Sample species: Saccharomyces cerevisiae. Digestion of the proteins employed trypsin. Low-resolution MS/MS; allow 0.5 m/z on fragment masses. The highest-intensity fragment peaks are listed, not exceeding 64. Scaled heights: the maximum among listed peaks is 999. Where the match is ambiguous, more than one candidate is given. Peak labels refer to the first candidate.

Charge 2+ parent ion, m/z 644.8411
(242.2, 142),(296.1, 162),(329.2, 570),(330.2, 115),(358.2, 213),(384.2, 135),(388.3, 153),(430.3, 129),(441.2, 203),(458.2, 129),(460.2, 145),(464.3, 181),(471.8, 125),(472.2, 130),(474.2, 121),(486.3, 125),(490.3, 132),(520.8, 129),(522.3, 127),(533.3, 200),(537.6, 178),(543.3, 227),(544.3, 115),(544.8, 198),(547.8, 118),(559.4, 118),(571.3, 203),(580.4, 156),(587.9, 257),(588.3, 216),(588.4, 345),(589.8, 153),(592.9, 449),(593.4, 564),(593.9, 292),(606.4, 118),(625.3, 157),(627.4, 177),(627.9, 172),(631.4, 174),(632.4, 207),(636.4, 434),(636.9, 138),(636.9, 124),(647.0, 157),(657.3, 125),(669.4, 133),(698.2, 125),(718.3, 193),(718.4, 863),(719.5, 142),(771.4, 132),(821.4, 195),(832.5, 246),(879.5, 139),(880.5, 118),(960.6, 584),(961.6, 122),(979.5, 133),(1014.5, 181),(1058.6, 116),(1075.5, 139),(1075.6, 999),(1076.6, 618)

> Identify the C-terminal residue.
Lysine (K).

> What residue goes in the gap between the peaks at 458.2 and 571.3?
gap=113.1; residue=leucine or isoleucine (L/I); residue mass=113.1

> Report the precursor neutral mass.
Applying (m/z − 1.00728) × 2 yields 1287.668 Da.

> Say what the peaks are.
- 329.2: b(3)
- 388.3: y(3)
- 430.3: a(4)
- 441.2: b(4)-NH3
- 458.2: b(4)
- 571.3: b(5)
- 587.9: y(10)(2+)
- 631.4: y(5)
- 718.4: y(6)
- 719.5: y(6) iso1
- 960.6: y(8)
- 961.6: y(8) iso1
- 1014.5: b(9)
- 1058.6: y(9)-NH3
- 1075.6: y(9)
- 1076.6: y(9) iso1

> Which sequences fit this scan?
NVDELSNELKK (prob. 99%)

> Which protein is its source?
Reticulon-like protein 1 (RTN1, Q04947), residues 271 to 281.

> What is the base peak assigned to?
The peak at m/z 1075.6 belongs to y(9), i.e. the last 9 residues (DELSNELKK), charge 1+.

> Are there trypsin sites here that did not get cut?
1: after K10.